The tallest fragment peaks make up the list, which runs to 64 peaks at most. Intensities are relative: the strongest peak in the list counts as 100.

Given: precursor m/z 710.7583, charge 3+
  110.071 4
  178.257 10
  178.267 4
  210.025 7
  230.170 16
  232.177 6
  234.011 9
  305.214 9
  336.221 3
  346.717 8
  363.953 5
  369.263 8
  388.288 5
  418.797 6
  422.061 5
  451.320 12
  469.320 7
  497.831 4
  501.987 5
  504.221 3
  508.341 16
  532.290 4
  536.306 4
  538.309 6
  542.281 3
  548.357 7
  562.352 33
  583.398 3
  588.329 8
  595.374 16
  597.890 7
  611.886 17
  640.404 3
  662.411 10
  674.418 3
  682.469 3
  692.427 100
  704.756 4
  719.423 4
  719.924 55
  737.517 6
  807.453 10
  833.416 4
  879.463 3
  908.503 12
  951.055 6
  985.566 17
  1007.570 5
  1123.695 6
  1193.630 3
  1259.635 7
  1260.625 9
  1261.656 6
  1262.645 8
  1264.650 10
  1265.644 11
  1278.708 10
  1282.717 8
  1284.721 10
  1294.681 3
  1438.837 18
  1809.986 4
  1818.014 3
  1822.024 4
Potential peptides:
- [+304.2071]-K[+304.2071]VTGEVTDPSGK[+304.2071], probability 0.99
Precursor mass error: +0.8 ppm
Backbone bonds with an ion: 11 of 11
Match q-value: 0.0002
Species: Mus musculus
Order not shown by the fragments: none
Annotation: 305.214 is tag ion, 346.717 is y4^2, 369.263 is b1^2, 418.797 is b2^2, 451.320 is y1, 469.320 is b3^2, 497.831 is b4^2, 508.341 is y2, 562.352 is b5^2, 595.374 is y3, 611.886 is b6^2, 662.411 is b7^2, 674.418 is y4-18, 692.427 is y4, 704.756 is prec-18^3, 719.924 is b8^2, 737.517 is b1, 807.453 is y5, 908.503 is y6, 1007.570 is y7, 1123.695 is b5, 1193.630 is y9, 1294.681 is y10, 1438.837 is b8

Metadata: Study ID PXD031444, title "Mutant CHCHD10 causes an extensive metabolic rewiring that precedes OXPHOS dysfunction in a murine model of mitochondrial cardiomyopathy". Sample origin: Mus musculus. Conditions of this sample: material: heart. Cleaved with trypsin. The instrument was Orbitrap Fusion Lumos, and the fragmentation method was HCD.